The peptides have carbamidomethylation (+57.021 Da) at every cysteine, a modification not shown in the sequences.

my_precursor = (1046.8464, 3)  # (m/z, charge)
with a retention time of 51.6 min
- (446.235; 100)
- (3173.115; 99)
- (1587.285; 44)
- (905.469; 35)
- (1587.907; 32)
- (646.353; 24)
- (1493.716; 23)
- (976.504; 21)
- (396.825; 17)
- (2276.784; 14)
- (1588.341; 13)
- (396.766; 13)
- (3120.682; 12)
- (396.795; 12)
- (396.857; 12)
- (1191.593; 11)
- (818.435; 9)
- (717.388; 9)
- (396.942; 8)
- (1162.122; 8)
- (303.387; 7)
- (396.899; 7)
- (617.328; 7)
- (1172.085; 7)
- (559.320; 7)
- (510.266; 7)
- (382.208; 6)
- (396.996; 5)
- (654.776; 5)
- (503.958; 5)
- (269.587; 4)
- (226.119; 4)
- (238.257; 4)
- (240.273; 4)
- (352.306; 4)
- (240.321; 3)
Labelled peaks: [(446.235, "y4"), (559.320, "y5"), (646.353, "y6"), (717.388, "y7"), (818.435, "y8"), (905.469, "y9"), (976.504, "y10"), (1191.593, "y12"), (1493.716, "y15"), (382.208, "internal PQGV"), (510.266, "internal PQGVQ")]
Likeliest peptide: LM[Oxidation]SDSISATTPQGVQLSNTSQASTASLPSSR
Estimated confidence: high
Calculated mass: 3137.5147 Da
Mass error: +0.9 ppm
Bond coverage: 9 of 30

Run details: The analysed material came from Schistosoma mansoni. Conditions of this sample: material: esophageal fragment of adult worm; time: adult, 45 days after mouse infection. The proteins underwent trypsin digestion. Source instrument: Q Exactive HF.